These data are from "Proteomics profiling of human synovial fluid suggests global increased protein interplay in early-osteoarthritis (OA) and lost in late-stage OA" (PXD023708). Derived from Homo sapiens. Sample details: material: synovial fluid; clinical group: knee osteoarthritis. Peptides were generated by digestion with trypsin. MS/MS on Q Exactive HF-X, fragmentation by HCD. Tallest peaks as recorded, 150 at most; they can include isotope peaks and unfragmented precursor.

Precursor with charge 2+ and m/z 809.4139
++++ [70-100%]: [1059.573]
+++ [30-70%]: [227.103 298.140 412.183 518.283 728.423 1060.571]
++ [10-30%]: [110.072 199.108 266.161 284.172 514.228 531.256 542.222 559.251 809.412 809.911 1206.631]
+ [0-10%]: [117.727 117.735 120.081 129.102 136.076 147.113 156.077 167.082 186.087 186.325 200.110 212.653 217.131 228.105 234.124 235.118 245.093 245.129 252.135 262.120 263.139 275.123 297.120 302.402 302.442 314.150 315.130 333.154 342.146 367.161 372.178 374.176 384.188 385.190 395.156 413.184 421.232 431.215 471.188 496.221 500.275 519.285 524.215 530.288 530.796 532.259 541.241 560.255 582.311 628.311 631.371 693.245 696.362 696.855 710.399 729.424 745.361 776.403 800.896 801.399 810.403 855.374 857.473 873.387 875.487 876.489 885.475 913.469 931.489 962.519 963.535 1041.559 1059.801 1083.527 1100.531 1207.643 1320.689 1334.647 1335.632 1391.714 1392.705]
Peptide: PEANFPSFPLPHHK - 99%
Modifications: none; Elemental formula: C77H108N20O19; Calculated mass: 1616.8100 Da; Precursor mass error: +2.0 ppm; Matched intensity: 84%; Bond coverage: 12 of 13
What each peak is:
110.072	imm H
120.081	imm F
129.102	y1-H2O+
147.113	y1+
186.087	internal-AN
199.108	a2+
200.110	a2+ isotope
217.131	internal-FP-CO
227.103	b2+
228.105	b2+ isotope
234.124	internal-NF-CO
235.118	internal-PH
245.129	internal-FP
262.120	internal-NF
266.161	y2-H2O+
275.123	internal-HH
284.172	y2+
297.120	internal-EAN-H2O
298.140	b3+
315.130	internal-EAN
333.154	internal-ANF
372.178	internal-PHH
384.188	a4+
395.156	b4-NH3+
412.183	b4+
413.184	b4+ isotope
421.232	y3+
500.275	y4-H2O+
518.283	y4+
519.285	y4+ isotope
530.288	y9++
531.256	a5+
532.259	a5+ isotope
541.241	b5-H2O+
542.222	b5-NH3+
559.251	b5+
560.255	b5+ isotope
582.311	internal-PLPHH
631.371	y5+
696.362	y12++
728.423	y6+
729.424	y6+ isotope
800.896	precursor-NH3++
801.399	precursor-NH3++ isotope
809.412	precursor++
809.911	precursor++ isotope
873.387	b8-NH3+
875.487	y7+
876.489	y7+ isotope
962.519	y8+
1041.559	y9-H2O+
1059.573	y9+
1060.571	y9+ isotope
1083.527	b10-NH3+
1100.531	b10+
1206.631	y10+
1207.643	y10+ isotope
1320.689	y11+
1334.647	b12+
1391.714	y12+